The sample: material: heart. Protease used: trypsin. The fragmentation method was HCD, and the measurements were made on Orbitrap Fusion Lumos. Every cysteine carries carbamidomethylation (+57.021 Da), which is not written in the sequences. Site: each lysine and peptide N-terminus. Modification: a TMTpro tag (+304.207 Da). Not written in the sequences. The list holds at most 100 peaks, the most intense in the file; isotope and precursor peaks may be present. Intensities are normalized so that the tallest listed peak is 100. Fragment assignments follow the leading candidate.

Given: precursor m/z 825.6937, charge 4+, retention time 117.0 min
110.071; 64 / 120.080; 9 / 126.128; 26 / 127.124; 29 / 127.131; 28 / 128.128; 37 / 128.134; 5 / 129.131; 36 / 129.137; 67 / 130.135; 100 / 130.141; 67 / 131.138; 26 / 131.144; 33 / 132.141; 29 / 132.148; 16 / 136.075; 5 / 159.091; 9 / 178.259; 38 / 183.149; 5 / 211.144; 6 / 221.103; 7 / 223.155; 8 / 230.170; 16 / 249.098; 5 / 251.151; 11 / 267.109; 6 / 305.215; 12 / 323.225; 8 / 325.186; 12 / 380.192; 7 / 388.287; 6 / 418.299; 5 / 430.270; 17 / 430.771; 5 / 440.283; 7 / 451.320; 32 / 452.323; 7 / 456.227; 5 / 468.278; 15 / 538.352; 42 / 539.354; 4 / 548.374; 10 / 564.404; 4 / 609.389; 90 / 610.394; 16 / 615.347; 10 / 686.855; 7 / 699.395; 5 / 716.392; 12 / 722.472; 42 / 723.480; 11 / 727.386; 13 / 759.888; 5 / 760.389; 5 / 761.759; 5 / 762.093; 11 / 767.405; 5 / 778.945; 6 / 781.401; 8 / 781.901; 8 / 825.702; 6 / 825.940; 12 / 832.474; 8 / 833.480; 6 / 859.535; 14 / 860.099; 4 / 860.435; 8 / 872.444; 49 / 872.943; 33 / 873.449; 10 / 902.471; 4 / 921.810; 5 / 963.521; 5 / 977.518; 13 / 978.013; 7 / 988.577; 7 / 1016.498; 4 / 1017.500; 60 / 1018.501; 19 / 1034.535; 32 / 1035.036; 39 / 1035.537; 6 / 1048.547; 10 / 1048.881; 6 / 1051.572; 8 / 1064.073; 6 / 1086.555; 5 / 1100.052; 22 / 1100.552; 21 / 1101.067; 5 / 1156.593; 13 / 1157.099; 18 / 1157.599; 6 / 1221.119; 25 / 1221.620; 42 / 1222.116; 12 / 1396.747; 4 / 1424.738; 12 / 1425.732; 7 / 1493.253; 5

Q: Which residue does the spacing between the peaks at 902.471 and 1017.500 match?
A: The gap equals 115.029 and corresponds to aspartate (D), which has a residue mass of 115.027.

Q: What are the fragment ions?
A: 110.071 = H immonium | 120.080 = F immonium | 126.128 = tag reporter | 127.124 = tag reporter | 127.131 = tag reporter | 128.128 = tag reporter | 128.134 = tag reporter | 129.131 = tag reporter | 129.137 = tag reporter | 130.135 = tag reporter | 130.141 = tag reporter | 131.138 = tag reporter | 131.144 = tag reporter | 132.141 = tag reporter | 132.148 = tag reporter | 136.075 = Y immonium | 159.091 = W immonium | 183.149 = int(PL-CO) | 211.144 = int(PL) | 223.155 = int(HL-CO) | 249.098 = int(EH-H2O) | 251.151 = int(HL) | 267.109 = int(EH) | 305.215 = intact tag | 325.186 = int(PLN) | 380.192 = int(LEH) | 430.270 = y5++ | 430.771 = y5++ 13C | 440.283 = a1 | 451.320 = y1 | 452.323 = y1 13C | 456.227 = int(PLNM) | 468.278 = b1 | 538.352 = y2 | 539.354 = y2 13C | 609.389 = y3 | 610.394 = y3 13C | 615.347 = b2 | 716.392 = b3 | 722.472 = y4 | 723.480 = y4 13C | 727.386 = int(PTRFPQ) | 759.888 = b9++ | 760.389 = b9++ 13C | 761.759 = y17+++ | 762.093 = y17+++ 13C | 778.945 = y11++ | 859.535 = y5 | 860.099 = b18+++ | 860.435 = b18+++ 13C | 872.444 = b11++ | 872.943 = b11++ 13C | 873.449 = b11++ 13C2 | 902.471 = b4 | 977.518 = b13++ | 978.013 = b13++ 13C | 988.577 = y6 | 1017.500 = b5 | 1018.501 = b5 13C | 1034.535 = b14++ | 1035.036 = b14++ 13C | 1035.537 = b14++ 13C2 | 1100.052 = b15++ | 1100.552 = b15++ 13C | 1156.593 = b16++ | 1157.099 = b16++ 13C | 1157.599 = b16++ 13C2 | 1221.119 = b17++ | 1221.620 = b17++ 13C | 1222.116 = b17++ 13C2

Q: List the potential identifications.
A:
- YFTWDPTRFPQPLNMLEHLASK - confident, 99%